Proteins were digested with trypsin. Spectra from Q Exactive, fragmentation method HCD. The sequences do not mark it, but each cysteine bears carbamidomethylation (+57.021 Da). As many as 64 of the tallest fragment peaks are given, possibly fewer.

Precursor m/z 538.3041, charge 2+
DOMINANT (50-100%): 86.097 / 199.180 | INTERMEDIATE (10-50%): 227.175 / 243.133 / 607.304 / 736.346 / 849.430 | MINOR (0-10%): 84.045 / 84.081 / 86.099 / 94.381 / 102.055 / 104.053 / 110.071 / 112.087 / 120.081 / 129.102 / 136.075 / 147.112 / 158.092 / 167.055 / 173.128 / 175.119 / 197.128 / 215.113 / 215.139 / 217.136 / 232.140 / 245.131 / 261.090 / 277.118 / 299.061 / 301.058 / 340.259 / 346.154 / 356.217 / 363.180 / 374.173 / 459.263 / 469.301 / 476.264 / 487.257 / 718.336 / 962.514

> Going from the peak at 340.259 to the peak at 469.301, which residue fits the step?
The difference is 129.042, which corresponds to glutamate (E), residue mass 129.043.

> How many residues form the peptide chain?
Peptide length = 9 residues.

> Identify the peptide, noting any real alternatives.
#1 LILEMIMGR	0.99

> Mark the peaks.
Imm-E-18 84.045 | Imm-L/I 86.097 | Imm-E 102.055 | Imm-M 104.053 | Imm-R-17 112.087 | y1-17 158.092 | y1 175.119 | a2 199.180 | y2-17 215.113 | int. LE-28 215.139 | int. MI-28 217.136 | b2 227.175 | y2 232.140 | int. LE 243.133 | int. MI 245.131 | int. EM 261.090 | b3 340.259 | y3-17 346.154 | int. ILE 356.217 | y3 363.180 | int. LEM 374.173 | b4 469.301 | y4 476.264 | int. ILEM 487.257 | y5 607.304 | y6-18 718.336 | y6 736.346 | y7 849.430 | y8 962.514

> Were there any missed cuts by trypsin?
No.

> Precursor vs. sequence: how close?
Computed m/z 538.3038, giving +0.6 ppm error.

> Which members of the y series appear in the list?
y1, y2, y3, y4, y5, y6, y7 and y8.